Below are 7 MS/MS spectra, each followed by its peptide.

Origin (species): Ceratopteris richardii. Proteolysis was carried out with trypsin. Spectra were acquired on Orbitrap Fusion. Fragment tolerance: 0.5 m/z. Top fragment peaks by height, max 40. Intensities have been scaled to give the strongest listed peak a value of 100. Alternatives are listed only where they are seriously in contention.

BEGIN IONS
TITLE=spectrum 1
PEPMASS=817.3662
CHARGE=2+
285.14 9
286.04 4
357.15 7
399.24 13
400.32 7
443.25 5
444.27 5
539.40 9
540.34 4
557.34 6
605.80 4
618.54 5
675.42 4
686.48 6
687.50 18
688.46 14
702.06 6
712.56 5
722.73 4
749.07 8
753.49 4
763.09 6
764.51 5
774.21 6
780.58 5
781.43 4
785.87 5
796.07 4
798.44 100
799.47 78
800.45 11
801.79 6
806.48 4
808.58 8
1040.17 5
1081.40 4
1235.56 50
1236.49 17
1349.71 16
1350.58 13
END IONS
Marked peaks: {"1081.40": "y9+", "1235.56": "y11+", "618.54": "y11++", "1349.71": "y12+", "675.42": "y12++", "285.14": "b2+", "399.24": "b3+", "808.58": "precursor-H2O++", "1236.49": "y11+ iso1", "1350.58": "y12+ iso1"}
Candidate: FHNPGETEEEFAAR
Estimated probability: 90%
PTMs: none
Calculated mass: 1632.7168 Da
Mass error: +0.6 ppm
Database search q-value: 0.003

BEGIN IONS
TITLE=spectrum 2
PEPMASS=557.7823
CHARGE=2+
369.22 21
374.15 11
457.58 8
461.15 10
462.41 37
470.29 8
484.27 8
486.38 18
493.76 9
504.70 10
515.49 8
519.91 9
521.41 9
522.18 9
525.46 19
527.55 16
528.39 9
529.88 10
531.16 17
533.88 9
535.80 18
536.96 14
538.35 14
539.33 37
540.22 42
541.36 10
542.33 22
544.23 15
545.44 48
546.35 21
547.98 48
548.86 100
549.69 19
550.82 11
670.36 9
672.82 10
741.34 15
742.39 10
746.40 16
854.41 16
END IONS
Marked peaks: {"369.22": "y3+", "670.36": "y6+", "741.34": "y7+", "854.41": "y8+", "374.15": "b3+", "746.40": "b7+", "548.86": "precursor-H2O++"}
Candidate: M(+15.99)LLAGEDPPR
Estimated probability: 99%
PTMs: oxidation on M1
Calculated mass: 1113.5488 Da
Mass error: +1.1 ppm
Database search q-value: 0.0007

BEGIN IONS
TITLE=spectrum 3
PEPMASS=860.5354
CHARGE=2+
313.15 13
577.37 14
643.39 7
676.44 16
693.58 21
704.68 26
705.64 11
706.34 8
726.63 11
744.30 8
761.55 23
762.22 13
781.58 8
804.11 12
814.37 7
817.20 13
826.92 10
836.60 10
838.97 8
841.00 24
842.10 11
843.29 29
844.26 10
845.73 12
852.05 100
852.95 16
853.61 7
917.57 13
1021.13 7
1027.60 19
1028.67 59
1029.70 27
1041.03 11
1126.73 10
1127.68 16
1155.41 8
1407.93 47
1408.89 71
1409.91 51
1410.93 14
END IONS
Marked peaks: {"1027.60": "y9+", "1126.73": "y10+", "1407.93": "y13+", "313.15": "b3+", "693.58": "b7+", "577.37": "b6-NH3+", "676.44": "b7-NH3+", "704.68": "y13++ or y6+"}
Candidate: QALPALVPLLLETLTK
Estimated probability: 90%
PTMs: none
Calculated mass: 1719.0546 Da
Mass error: +1.0 ppm
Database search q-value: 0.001

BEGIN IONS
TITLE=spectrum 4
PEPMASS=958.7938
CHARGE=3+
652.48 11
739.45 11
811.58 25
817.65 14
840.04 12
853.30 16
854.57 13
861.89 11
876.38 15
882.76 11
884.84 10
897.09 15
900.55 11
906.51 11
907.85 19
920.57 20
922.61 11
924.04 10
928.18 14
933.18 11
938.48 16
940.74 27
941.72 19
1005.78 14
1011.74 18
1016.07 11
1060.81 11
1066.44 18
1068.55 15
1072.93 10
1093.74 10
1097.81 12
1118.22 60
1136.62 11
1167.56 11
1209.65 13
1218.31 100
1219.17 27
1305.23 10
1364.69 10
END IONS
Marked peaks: {"1011.74": "y17++", "1068.55": "y18++", "1118.22": "y19++", "1167.56": "y20++", "1218.31": "y21++", "739.45": "b7+", "853.30": "b8+", "1364.69": "y11+ or b24++"}
Candidate: DPQVTVVNLDEGNEYQTEKPDQEVK
Estimated probability: 90%
PTMs: none
Calculated mass: 2873.3567 Da
Mass error: +1.0 ppm
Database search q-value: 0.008

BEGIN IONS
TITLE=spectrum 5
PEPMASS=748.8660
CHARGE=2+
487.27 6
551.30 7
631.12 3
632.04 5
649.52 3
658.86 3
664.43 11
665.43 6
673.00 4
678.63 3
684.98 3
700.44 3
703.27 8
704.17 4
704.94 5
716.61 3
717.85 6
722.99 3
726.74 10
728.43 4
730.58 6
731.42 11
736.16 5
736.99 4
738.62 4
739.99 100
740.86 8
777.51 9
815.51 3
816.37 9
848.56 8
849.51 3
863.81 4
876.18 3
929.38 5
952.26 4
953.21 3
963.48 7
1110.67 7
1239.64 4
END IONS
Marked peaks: {"551.30": "y4+", "664.43": "y5+", "777.51": "y6+", "848.56": "y7+", "963.48": "y8+", "1110.67": "y9+", "1239.64": "y10+", "684.98": "y11++", "703.27": "b6-NH3+", "815.51": "b7-H2O+", "816.37": "b7-NH3+", "929.38": "b8-NH3+", "739.99": "precursor-H2O++", "665.43": "y5+ iso1", "704.17": "b6-NH3+ iso1", "849.51": "y7+ iso1"}
Candidate: QEEFDALLQEFK
Estimated probability: 99%
PTMs: none
Calculated mass: 1495.7195 Da
Mass error: -1.4 ppm
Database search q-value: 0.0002

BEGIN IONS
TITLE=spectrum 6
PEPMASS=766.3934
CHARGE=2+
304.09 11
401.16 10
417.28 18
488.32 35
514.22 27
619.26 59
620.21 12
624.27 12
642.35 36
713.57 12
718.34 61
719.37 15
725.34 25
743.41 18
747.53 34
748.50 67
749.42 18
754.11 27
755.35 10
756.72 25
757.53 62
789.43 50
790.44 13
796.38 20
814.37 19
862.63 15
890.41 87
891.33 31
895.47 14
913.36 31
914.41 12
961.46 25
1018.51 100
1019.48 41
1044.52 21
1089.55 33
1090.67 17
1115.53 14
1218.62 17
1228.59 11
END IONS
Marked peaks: {"304.09": "y2+", "417.28": "y3+", "488.32": "y4+", "619.26": "y5+", "718.34": "y6+", "789.43": "y7+", "890.41": "y8+", "961.46": "y9+", "1018.51": "y10+", "1089.55": "y11+", "1218.62": "y12+", "514.22": "b5+", "642.35": "b7+", "743.41": "b8+", "814.37": "b9+", "913.36": "b10+", "1044.52": "b11+", "1115.53": "b12+", "1228.59": "b13+", "624.27": "b7-H2O+", "725.34": "b8-H2O+", "796.38": "b9-H2O+", "895.47": "b10-H2O+", "757.53": "precursor-H2O++", "620.21": "y5+ iso1", "719.37": "y6+ iso1", "790.44": "y7+ iso1", "891.33": "y8+ iso1", "914.41": "b10+ iso1", "1019.48": "y10+ iso1", "1090.67": "y11+ iso1"}
Candidate: IAEEAGATAVMALER
Estimated probability: 99%
PTMs: none
Calculated mass: 1530.7712 Da
Mass error: +0.7 ppm
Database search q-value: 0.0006

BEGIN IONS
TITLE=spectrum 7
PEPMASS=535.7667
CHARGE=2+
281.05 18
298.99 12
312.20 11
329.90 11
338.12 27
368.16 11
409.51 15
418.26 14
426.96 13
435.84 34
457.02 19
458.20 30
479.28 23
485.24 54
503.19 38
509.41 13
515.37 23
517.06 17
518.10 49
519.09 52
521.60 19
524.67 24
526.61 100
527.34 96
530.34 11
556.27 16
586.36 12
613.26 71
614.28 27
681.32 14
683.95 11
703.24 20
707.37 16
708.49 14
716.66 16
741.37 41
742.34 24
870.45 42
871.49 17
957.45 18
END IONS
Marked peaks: {"338.12": "y2+", "485.24": "y3+", "556.27": "y4+", "613.26": "y5+", "741.37": "y6+", "870.45": "y7+", "435.84": "y7++", "957.45": "y8+", "479.28": "y8++", "458.20": "b4+", "515.37": "b5+", "586.36": "b6+", "312.20": "b3-H2O+", "526.61": "precursor-H2O++", "614.28": "y5+ iso1", "742.34": "y6+ iso1", "871.49": "y7+ iso1"}
Candidate: LSEQGAFYR
Estimated probability: 99%
PTMs: none
Calculated mass: 1069.5193 Da
Mass error: -0.4 ppm
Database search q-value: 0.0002